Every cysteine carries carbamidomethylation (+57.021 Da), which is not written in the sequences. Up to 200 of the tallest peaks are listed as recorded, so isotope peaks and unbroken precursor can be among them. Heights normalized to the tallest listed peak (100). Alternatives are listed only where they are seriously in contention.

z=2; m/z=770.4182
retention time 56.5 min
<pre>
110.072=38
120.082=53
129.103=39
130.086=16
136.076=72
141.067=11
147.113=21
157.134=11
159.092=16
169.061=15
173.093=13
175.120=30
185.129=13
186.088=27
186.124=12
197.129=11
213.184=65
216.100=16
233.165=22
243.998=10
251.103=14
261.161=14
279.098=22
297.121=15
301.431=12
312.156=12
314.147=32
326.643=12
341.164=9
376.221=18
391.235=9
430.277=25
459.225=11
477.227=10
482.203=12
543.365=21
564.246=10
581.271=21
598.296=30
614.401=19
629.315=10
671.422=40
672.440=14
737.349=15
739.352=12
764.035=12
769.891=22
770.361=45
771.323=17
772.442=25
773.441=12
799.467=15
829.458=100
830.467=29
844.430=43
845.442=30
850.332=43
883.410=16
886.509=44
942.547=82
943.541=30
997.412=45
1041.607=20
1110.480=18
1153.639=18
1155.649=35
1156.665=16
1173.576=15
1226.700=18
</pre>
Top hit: ANQANVIGPWIQTK (firm, 99%)
Modifications: none | Elemental formula: C69H110N20O20 | Calculated monoisotopic mass: 1538.8205 Da | Precursor mass error: +0.9 ppm | Backbone bonds with an ion: 9 of 13 | Source protein: Alpha-actinin-1 isoform X6 (actn1, A0AB32T375) | Position in protein: 646-659 | Cleavage: one end was not made by the enzyme | Order taken from the database: A1-N2, P9-I11, Q12-T13
Fragment assignments: y7 = 829.46 | y8 = 942.55 | y1-H2O = 129.10 | y10 = 1155.65 | b3 = 314.15 | b6 = 598.30 | y7 isotope = 830.47 | b2 = 186.09 | y6 = 772.44 | y1 = 147.11 | b6-NH3 = 581.27 | y9 = 1041.61 | y11 = 1226.70 | y3 = 376.22 | Imm-W = 159.09 | y1-NH3 = 130.09 | b3-NH3 = 297.12 | b2-NH3 = 169.06 | b5-NH3 = 482.20 | y6 isotope = 773.44 | internal GPW = 341.16

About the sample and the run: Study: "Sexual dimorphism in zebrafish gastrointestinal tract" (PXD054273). The sample was obtained from Danio rerio. Sample conditions: material: gastrointestinal tract. Digest: trypsin. Peptides were fragmented with HCD and the spectra were recorded on Q Exactive HF.